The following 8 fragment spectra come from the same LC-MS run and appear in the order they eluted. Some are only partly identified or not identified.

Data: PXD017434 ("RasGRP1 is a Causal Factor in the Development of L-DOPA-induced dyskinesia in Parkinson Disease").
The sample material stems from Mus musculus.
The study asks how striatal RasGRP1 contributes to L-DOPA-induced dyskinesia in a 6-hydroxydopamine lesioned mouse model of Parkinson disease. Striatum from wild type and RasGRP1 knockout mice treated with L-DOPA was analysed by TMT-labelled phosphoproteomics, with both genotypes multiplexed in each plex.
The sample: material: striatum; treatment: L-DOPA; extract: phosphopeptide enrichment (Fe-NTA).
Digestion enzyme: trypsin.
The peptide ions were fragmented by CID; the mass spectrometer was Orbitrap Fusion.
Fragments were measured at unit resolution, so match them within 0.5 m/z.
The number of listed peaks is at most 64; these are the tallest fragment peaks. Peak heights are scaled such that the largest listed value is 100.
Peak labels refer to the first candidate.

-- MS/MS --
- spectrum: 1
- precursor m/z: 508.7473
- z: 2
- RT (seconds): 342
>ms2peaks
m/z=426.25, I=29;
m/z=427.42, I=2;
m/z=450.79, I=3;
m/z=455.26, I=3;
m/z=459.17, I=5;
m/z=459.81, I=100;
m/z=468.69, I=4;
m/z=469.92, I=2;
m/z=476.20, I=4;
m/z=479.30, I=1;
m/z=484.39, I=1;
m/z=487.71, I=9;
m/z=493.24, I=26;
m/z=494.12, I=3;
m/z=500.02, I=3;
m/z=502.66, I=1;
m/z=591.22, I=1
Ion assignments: 426.25 = y4; 427.42 = y4+i; 459.81 = p-H3PO4^2; 493.24 = b3-H3PO4; 494.12 = b3-H3PO4+i
First choice: [TMT6plex]-GHS[Phospho]PPGR 60%

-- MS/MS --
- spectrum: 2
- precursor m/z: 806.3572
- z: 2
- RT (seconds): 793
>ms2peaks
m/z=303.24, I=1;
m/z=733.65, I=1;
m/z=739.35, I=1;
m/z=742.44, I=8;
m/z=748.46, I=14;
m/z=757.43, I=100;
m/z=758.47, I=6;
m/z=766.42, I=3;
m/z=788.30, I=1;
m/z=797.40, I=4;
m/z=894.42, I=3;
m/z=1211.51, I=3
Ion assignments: 303.24 = y2; 757.43 = p-H3PO4^2; 1211.51 = b15-H3PO4
First choice: [TMT6plex]-GGAGGGPGGS[Phospho]GGGSSQR 25%; or [TMT6plex]-GGAGGGPGGSGGGSS[Phospho]QR 20%; or [TMT6plex]-GGAGGGPGGSGGGS[Phospho]SQR 15%

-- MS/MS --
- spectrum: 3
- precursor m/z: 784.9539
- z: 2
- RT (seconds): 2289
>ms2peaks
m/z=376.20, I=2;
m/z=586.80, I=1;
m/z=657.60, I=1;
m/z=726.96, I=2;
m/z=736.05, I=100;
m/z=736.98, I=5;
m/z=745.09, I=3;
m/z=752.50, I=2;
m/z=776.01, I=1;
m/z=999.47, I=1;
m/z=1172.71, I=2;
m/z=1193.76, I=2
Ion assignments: 376.20 = y1; 736.05 = p-H3PO4^2; 1193.76 = b6
First choice: [TMT6plex]-S[Phospho]PVK[TMT6plex]QDK[TMT6plex] 90%
Matched intensity: 84%
Protein: Serine/arginine repetitive matrix protein 2 (Srrm2, Q8BTI8)
Location: 1077-1083

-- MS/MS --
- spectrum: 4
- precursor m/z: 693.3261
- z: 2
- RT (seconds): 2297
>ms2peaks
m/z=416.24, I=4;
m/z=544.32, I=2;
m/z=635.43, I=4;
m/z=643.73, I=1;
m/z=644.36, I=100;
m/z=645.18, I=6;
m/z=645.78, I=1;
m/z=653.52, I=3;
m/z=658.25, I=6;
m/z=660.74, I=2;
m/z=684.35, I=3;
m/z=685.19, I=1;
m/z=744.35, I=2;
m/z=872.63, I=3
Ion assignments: 416.24 = y4; 644.36 = p-H3PO4^2; 684.35 = p-H2O^2; 744.35 = b5-H3PO4; 872.63 = b6-H3PO4
First choice: [TMT6plex]-MVS[Phospho]QSQPGSR 30%; or [TMT6plex]-MVSQS[Phospho]QPGSR 30%

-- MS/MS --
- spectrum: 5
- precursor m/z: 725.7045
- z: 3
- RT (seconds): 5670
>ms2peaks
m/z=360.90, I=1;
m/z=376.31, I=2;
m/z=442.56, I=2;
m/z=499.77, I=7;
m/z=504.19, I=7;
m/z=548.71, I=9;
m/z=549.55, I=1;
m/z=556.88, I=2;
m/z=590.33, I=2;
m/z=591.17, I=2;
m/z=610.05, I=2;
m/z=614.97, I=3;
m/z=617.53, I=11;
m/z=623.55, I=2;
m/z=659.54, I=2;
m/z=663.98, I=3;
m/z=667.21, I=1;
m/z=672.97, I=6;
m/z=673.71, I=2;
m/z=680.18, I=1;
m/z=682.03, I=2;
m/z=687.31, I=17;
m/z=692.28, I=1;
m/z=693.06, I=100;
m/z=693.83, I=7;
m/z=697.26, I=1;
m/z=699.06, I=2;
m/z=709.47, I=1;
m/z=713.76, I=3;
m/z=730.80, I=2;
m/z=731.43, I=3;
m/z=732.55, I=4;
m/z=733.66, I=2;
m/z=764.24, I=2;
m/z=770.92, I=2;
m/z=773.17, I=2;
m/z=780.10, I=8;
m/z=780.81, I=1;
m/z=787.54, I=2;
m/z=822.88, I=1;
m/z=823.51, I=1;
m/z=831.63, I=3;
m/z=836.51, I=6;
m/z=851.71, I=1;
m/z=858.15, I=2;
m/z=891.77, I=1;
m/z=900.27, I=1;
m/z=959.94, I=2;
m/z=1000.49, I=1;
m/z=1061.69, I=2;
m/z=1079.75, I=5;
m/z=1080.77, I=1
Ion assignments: 499.77 = b6-H3PO4^2; 548.71 = b6^2 or y11-H2O^3; 617.53 = y3; 663.98 = b8-H2O^2; 672.97 = b8^2; 673.71 = b9-H3PO4^2; 693.06 = p-H3PO4^3; 732.55 = y4; 733.66 = y4+i; 770.92 = b10-H2O^2; 780.10 = b10^2; 836.51 = b11^2; 1079.75 = y7; 1080.77 = y7+i
First choice: [TMT6plex]-RQHS[Phospho]YDTFVDLQK[TMT6plex] 99%
Matched intensity: 64%
Protein: Glutamate receptor ionotropic, NMDA 2B (Grin2b, Q01097)
Location: 1300-1312

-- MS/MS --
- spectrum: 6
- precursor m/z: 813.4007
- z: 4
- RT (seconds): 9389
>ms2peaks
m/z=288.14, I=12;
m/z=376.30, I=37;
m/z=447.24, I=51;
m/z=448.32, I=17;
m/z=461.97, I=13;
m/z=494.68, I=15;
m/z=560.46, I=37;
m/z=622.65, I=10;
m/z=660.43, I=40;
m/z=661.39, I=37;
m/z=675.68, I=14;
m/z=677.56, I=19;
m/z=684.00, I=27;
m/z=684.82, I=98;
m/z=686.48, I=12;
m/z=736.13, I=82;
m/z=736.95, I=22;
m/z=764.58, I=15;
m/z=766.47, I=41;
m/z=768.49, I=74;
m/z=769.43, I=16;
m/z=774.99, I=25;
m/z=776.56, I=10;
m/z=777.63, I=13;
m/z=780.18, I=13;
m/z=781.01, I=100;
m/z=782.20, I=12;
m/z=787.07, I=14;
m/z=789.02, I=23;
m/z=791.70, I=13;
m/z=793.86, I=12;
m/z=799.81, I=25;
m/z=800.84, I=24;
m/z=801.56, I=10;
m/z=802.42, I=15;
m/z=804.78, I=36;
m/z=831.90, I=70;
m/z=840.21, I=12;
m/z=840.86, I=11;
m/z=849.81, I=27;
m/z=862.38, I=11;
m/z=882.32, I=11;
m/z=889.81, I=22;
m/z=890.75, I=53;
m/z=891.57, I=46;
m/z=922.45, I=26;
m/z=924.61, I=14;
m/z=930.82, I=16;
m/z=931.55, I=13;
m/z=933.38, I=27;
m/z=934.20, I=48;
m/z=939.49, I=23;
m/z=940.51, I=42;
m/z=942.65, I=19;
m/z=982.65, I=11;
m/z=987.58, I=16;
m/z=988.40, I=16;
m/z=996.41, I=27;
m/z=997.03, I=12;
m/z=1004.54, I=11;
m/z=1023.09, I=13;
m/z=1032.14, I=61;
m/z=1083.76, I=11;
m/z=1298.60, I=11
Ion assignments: 288.14 = y2; 736.13 = b12^2; 768.49 = b5; 769.43 = b5+i; 789.02 = p-H3PO4^4; 849.81 = b15-H3PO4^2; 862.38 = y15^2; 890.75 = y16^2; 922.45 = b7; 940.51 = y17^2; 988.40 = y8; 1004.54 = y18^2; 1083.76 = y20^2
First choice: [TMT6plex]-LLTPNPGYGTQVGTS[Phospho]PAPTTPTEEEDLR 45%; or [TMT6plex]-LLTPNPGYGTQVGTSPAPTT[Phospho]PTEEEDLR 30%; or [TMT6plex]-LLTPNPGYGTQVGTSPAPT[Phospho]TPTEEEDLR 10%
Protein: Mucolipin-1 (Mcoln1, Q99J21)
Location: 15-42

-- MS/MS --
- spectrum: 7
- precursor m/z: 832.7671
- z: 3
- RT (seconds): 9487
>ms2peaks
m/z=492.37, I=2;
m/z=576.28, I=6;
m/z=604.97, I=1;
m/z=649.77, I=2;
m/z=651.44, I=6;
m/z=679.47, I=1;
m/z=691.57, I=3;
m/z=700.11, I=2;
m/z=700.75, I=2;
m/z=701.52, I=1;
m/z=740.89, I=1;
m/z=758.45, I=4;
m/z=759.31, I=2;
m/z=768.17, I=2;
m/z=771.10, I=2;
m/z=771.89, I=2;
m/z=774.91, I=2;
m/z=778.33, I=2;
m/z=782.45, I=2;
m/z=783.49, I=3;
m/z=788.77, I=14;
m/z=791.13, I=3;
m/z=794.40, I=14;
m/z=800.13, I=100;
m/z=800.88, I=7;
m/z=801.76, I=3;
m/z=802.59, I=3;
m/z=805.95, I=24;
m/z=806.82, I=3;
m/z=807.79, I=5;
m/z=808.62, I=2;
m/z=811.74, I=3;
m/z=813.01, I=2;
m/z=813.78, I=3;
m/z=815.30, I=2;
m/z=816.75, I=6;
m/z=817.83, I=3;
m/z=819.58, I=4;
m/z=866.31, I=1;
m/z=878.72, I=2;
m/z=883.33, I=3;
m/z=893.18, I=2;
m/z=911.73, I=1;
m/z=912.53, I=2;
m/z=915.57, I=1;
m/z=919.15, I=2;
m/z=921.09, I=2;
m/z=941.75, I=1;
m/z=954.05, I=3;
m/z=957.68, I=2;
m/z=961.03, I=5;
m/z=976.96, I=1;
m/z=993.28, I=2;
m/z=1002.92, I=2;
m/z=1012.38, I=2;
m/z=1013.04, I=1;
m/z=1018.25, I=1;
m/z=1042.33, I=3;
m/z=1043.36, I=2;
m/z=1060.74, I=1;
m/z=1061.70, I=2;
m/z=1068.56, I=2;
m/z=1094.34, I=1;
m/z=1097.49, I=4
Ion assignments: 576.28 = y3; 651.44 = y8-H3PO4^2; 788.77 = y5; 800.13 = p-H3PO4^3; 805.95 = b10-H3PO4^2; 883.33 = b5; 954.05 = y13-H3PO4^2; 961.03 = b12^2; 1002.92 = y13^2; 1097.49 = b7
First choice: [TMT6plex]-FDLYDVDSK[TMT6plex]S[Phospho]PDLSK[TMT6plex] 90%; or [TMT6plex]-FDLYDVDS[Phospho]K[TMT6plex]SPDLSK[TMT6plex] 5%
Matched intensity: 56%
Protein: Copine-5 (Cpne5, Q8JZW4)
Location: 94-108

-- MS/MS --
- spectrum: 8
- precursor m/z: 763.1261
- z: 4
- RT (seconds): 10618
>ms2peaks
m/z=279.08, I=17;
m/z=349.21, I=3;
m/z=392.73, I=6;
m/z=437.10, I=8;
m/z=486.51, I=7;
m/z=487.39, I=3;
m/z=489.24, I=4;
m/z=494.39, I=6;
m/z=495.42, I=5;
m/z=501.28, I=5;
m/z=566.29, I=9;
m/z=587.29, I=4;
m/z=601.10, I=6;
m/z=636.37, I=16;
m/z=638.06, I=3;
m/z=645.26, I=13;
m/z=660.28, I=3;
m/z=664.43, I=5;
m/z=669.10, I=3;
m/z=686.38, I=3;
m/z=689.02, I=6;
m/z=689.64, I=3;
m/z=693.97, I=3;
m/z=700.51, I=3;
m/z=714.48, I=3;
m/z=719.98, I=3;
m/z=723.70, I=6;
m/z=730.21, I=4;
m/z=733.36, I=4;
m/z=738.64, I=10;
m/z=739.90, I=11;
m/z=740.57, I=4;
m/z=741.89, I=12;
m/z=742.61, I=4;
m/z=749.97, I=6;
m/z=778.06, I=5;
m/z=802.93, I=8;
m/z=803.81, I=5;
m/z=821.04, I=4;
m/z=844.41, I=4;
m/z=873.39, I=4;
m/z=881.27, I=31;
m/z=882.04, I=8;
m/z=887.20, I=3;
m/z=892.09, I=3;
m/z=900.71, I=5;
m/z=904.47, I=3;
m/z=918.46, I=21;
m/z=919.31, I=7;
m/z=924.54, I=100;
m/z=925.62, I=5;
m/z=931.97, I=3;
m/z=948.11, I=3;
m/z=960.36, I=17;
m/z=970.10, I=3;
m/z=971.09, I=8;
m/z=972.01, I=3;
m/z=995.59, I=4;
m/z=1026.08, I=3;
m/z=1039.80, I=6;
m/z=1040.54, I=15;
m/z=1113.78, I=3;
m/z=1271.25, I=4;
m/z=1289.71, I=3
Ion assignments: 437.10 = y8^2; 873.39 = y8; 881.27 = y17^2; 960.36 = y9
First choice: [TMT6plex]-QLAEEEPM[Oxidation]DTDQGSTVLSAIQSEVAR 75%